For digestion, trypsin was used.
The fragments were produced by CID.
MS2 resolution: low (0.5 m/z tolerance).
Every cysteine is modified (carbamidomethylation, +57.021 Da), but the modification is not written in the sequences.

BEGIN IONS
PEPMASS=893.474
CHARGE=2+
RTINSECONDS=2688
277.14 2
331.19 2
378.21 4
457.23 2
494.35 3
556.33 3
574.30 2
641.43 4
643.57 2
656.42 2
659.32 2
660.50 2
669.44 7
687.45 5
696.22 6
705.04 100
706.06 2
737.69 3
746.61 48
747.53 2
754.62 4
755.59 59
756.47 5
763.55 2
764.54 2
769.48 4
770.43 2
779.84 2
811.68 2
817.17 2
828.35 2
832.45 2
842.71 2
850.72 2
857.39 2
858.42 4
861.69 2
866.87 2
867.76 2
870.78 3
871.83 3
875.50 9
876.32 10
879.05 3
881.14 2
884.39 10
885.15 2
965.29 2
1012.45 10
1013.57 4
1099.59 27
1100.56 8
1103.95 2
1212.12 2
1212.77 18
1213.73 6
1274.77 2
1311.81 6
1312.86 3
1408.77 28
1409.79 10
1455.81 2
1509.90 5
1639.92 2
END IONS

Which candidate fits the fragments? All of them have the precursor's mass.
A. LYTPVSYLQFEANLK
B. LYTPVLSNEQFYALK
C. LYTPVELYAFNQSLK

LYTPVLSNEQFYALK (B). Ion matches (b and y): 11 for A, 19 for B and 11 for C.

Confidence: 99%
Fragment assignments: 331.19 = y3 | 378.21 = b3 | 494.35 = y4 | 556.33 = b5-H2O | 641.43 = y5 | 659.32 = a6 | 669.44 = b6-H2O | 687.45 = b6 | 705.04 = y12^2 | 746.61 = y13-H2O^2 | 755.59 = y13^2 | 769.48 = y6 | 770.43 = y6+i | 884.39 = precursor-H2O^2 | 1012.45 = y8 | 1013.57 = y8+i | 1099.59 = y9 | 1100.56 = y9+i | 1212.77 = y10 | 1213.73 = y10+i | 1311.81 = y11 | 1312.86 = y11+i | 1408.77 = y12 | 1409.79 = y12+i | 1455.81 = b12 | 1639.92 = b14